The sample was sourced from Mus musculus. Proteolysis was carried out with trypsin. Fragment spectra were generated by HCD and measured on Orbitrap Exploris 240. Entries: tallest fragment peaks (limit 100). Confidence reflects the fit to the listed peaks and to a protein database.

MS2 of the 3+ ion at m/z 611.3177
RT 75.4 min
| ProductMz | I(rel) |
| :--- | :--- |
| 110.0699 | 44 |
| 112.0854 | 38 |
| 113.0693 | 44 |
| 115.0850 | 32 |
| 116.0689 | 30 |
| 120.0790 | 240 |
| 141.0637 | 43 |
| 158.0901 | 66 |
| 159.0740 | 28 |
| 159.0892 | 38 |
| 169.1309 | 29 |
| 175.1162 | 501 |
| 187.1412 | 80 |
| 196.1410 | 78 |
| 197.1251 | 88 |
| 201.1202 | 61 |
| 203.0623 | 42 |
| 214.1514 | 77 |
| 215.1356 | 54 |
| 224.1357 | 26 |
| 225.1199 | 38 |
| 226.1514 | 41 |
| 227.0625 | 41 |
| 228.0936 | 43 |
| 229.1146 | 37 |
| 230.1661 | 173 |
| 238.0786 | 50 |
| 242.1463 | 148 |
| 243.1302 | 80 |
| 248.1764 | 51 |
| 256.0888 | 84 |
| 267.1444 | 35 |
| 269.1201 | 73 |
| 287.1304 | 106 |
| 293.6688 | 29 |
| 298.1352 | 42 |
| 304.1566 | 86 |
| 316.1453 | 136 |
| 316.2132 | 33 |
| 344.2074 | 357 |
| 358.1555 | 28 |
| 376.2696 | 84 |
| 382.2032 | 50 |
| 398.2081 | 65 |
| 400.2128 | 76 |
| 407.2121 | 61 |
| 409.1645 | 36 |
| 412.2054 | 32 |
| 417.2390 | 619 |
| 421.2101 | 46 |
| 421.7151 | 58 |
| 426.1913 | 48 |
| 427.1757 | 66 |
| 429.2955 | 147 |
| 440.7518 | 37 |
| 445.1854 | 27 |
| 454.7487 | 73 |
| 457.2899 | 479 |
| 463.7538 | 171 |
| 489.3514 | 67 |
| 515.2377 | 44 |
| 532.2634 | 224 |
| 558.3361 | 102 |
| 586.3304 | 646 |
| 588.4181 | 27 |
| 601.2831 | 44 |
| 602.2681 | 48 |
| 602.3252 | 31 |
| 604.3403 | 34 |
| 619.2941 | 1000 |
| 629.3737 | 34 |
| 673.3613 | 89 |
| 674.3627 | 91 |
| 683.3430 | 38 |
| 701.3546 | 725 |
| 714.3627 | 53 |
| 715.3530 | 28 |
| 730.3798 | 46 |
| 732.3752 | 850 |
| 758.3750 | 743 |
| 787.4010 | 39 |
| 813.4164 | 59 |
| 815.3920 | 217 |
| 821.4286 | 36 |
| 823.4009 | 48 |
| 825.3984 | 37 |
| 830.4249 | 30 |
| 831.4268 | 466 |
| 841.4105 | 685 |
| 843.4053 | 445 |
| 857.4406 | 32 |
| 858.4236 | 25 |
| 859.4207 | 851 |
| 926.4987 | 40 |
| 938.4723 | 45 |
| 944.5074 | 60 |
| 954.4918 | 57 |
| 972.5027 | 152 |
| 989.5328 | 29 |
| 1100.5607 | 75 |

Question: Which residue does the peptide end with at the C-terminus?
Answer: R = arginine.

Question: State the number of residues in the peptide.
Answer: It has 14 residues.

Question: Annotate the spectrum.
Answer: 112.0854 is imm(R-NH3) | 141.0637 is int GT-H2O | 158.0901 is y1-NH3 | 159.0740 is int GT | 175.1162 is y1 | 187.1412 is int TL-CO | 197.1251 is int TL-H2O | 201.1202 is int LS | 203.0623 is int SD | 214.1514 is int LQ-CO | 215.1356 is int TL | 225.1199 is int LE-H2O | 229.1146 is int DL | 230.1661 is tag ion | 242.1463 is int LQ | 243.1302 is int LE | 287.1304 is y2-NH3 | 298.1352 is int LSD-H2O | 304.1566 is y2 | 316.1453 is int LSD | 316.2132 is a1 | 344.2074 is b1 | 358.1555 is int LEN(+0.98) | 400.2128 is y3-NH3 | 417.2390 is y3 | 421.7151 is y7-H2O^2 | 429.2955 is a2 | 445.1854 is int SDLE | 457.2899 is b2 | 515.2377 is y4-NH3 | 532.2634 is y4 | 558.3361 is a3 | 586.3304 is b3 | 601.2831 is y5-H2O | 602.2681 is y5-NH3 | 619.2941 is y5 | 673.3613 is a4 | 683.3430 is b4-H2O | 701.3546 is b4 | 714.3627 is y6-H2O | 715.3530 is y6-NH3 | 730.3798 is a5 | 732.3752 is y6 | 758.3750 is b5 | 831.4268 is a6 | 841.4105 is b6-H2O | 843.4053 is y7-NH3 | 859.4207 is b6 | 944.5074 is a7 | 954.4918 is b7-H2O | 972.5027 is b7 | 1100.5607 is b8

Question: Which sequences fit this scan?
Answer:
#1 (+229.16)-NLEN(+0.98)GTLQLSDLER: 99%

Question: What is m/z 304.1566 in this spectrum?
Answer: That's y2 at m/z 304.1566, in other words the last 2 residues (ER), charge 1+.

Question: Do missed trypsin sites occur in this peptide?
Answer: No missed cleavages.

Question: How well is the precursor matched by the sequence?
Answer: Error -11.6 ppm vs. calculated m/z 611.3248.

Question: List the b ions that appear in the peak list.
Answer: b1, b2, b3, b4, b5, b6, b7 and b8.